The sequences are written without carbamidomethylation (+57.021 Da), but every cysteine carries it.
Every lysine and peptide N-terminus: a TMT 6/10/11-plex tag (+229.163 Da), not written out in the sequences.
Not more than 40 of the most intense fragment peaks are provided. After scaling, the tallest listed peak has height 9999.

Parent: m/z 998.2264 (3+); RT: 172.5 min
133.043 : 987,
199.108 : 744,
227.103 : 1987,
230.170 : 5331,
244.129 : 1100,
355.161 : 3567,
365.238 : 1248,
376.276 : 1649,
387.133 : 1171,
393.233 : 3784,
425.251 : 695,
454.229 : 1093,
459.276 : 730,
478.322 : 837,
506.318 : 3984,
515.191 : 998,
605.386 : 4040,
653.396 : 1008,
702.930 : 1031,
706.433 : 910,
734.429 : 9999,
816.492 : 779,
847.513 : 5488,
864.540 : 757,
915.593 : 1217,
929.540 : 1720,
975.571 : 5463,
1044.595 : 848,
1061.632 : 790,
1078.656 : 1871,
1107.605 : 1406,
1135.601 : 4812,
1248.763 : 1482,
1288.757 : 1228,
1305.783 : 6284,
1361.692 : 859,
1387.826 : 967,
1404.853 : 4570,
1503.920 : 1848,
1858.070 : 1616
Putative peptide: YLVEIQCPEQVVGGIYGVLNRK [0.99]
PTMs: only the fixed ones; Formula: C130[13C]8H224N32[15N]2O37S; Monoisotopic mass: 2991.6621 Da; Error: -1.6 ppm; Share of listed intensity explained: 95%; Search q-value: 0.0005; From protein: Elongation factor 2 (EEF2, P13639); Protein positions: 745-766; Observed mass: 2991.657 Da; Termini: one end was not made by the enzyme; Residues whose order the peaks leave open: P8-E9, G14-I15, G17-R21
Peak identities:
133.043 : 987 = immonium C(cam),
199.108 : 744 = internal PE-CO,
227.103 : 1987 = internal PE,
230.170 : 5331 = cleaved tag,
244.129 : 1100 = unknown,
355.161 : 3567 = internal PEQ,
365.238 : 1248 = a1,
376.276 : 1649 = y1,
387.133 : 1171 = internal CPE,
393.233 : 3784 = b1,
425.251 : 695 = unknown,
454.229 : 1093 = internal PEQV,
459.276 : 730 = unknown,
478.322 : 837 = a2,
506.318 : 3984 = b2,
515.191 : 998 = internal QCPE,
605.386 : 4040 = b3,
653.396 : 1008 = y10^2+,
702.930 : 1031 = y11^2+,
706.433 : 910 = a4,
734.429 : 9999 = b4,
816.492 : 779 = y13^2+,
847.513 : 5488 = b5,
864.540 : 757 = unknown,
915.593 : 1217 = y6,
929.540 : 1720 = y15^2+,
975.571 : 5463 = b6,
1044.595 : 848 = unknown,
1061.632 : 790 = y7-NH3,
1078.656 : 1871 = y7,
1107.605 : 1406 = a7,
1135.601 : 4812 = b7,
1248.763 : 1482 = y9,
1288.757 : 1228 = y10-NH3,
1305.783 : 6284 = y10,
1361.692 : 859 = b9,
1387.826 : 967 = y11-NH3,
1404.853 : 4570 = y11,
1503.920 : 1848 = y12,
1858.070 : 1616 = y15

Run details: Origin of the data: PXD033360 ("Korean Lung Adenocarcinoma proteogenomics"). Biological source: Homo sapiens. The sample: material: lung tissue; clinical group: never-smoker lung adenocarcinoma without EGFR or ALK alteration; extract: tryptic peptides, high-pH reversed-phase fraction, global proteome; fraction: 20. The proteins were cleaved with trypsin. Which instrument and fragmentation? Q Exactive and HCD.